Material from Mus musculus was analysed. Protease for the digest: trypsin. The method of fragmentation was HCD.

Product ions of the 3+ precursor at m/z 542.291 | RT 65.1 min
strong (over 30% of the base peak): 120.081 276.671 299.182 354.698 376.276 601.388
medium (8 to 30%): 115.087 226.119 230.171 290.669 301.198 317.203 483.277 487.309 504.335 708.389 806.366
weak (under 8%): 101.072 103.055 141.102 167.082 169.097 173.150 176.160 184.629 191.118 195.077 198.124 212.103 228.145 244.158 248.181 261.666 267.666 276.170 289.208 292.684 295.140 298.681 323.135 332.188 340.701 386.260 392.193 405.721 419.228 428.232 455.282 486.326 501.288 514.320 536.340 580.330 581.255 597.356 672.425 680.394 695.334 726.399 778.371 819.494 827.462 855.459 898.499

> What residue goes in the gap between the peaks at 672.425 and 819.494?
They sit 147.069 apart, and that matches phenylalanine (F) (residue mass 147.068).

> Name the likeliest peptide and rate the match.
- [+229.1629]-SPS[+79.9663]PQFAPQK[+229.1629] (99%)

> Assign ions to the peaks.
376.276 y(1), 504.335 y(2), 601.388 y(3), 301.198 y(3)^2+, 672.425 y(4), 819.494 y(5), 317.203 b(1), 581.255 b(3), 806.366 b(5), 486.326 y(2)-H2O, 487.309 y(2)-NH3, 244.158 y(2)-NH3^2+, 292.684 y(3)-NH3^2+, 483.277 b(3)-H3PO4, 580.330 b(4)-H3PO4, 708.389 b(5)-H3PO4, 855.459 b(6)-H3PO4, 289.208 a(1), 386.260 a(2), 778.371 a(5), 141.102 int AP-CO, 169.097 int AP, 198.124 int PQ-CO, 226.119 int PQ, 101.072 imm. Q, 120.081 imm. F, 230.171 intact tag